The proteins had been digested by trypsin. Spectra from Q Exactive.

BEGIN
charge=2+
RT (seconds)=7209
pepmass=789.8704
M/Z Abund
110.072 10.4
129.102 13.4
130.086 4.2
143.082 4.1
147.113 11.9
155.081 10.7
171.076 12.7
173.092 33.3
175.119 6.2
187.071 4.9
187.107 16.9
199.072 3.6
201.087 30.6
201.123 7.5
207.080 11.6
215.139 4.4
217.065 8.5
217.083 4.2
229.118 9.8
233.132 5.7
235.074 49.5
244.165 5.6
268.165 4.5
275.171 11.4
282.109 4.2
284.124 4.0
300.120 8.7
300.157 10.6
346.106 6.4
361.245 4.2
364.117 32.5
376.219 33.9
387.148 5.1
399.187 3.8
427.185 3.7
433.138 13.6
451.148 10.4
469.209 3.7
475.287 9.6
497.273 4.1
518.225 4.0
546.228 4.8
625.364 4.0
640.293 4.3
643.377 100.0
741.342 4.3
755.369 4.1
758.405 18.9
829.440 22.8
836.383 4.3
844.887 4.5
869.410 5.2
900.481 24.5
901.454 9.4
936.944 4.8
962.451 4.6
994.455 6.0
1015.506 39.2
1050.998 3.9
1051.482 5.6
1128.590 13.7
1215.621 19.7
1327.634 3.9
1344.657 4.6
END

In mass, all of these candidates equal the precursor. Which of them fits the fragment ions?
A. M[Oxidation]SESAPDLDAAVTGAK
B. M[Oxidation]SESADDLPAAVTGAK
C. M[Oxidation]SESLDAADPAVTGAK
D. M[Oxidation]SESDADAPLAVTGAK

It is C, M[Oxidation]SESLDAADPAVTGAK. Match counts for b and y ions: 10 for A, 10 for B, 15 for C and 10 for D.

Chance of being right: 99%
Interpreted peaks:
- y1, 147.113
- y3, 275.171
- y4, 376.219
- y5, 475.287
- y7, 643.377
- y8, 758.405
- y9, 829.440
- y10, 900.481
- y11, 1015.506
- y12, 1128.590
- y13, 1215.621
- y14, 1344.657
- b2, 235.074
- b3, 364.117
- b4, 451.148
- y1-18, 129.102
- y1-17, 130.086
- y2-17, 201.123
- y7-18, 625.364
- y14-17, 1327.634
- b2-64, 171.076
- b2-18, 217.065
- b3-64, 300.120
- b3-18, 346.106
- b4-64, 387.148
- b4-18, 433.138
- b5-18, 546.228
- a2, 207.080
- internal AA, 143.082
- internal DA, 187.071
- internal SE-18, 199.072
- internal SE, 217.083
- internal LD, 229.118
- internal PAV, 268.165
- internal ADP, 284.124
- internal LDA, 300.157
- internal PAVTGA, 497.273